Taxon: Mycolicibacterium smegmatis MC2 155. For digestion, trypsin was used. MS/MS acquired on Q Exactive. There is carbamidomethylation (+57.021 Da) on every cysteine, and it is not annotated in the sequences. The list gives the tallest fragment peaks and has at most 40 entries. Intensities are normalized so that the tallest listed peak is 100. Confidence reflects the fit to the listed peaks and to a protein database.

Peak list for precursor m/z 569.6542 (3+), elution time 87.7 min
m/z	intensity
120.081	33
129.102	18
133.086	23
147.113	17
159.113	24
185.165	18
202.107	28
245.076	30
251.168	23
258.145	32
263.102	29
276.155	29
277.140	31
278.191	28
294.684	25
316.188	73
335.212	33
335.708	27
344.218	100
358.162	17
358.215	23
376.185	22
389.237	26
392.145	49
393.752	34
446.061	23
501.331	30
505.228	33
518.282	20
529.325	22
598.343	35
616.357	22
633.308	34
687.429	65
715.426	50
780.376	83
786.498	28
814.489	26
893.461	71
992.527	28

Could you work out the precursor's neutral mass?
The expression (m/z − 1.00728) × 3 evaluates to 1705.941 Da.

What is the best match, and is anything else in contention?
RKPFSVVLFDEIEK 99%

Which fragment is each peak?
147.113,y1
276.155,y2
389.237,y3
518.282,y4
633.308,y5
780.376,y6
893.461,y7
992.527,y8
529.325,b4
616.357,b5
715.426,b6
358.215,b6(2+)
814.489,b7
129.102,y1-18
258.145,y2-18
598.343,b5-18
501.331,a4
687.429,a6
786.498,a7
245.076,int(DE)
263.102,int(FD)
358.162,int(DEI)
376.185,int(LFD)
392.145,int(FDE)
505.228,int(LFDE)
120.081,imm F

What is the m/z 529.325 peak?
m/z 529.325 is labelled b4, which refers to the first 4 residues (RKPF), charge 1+.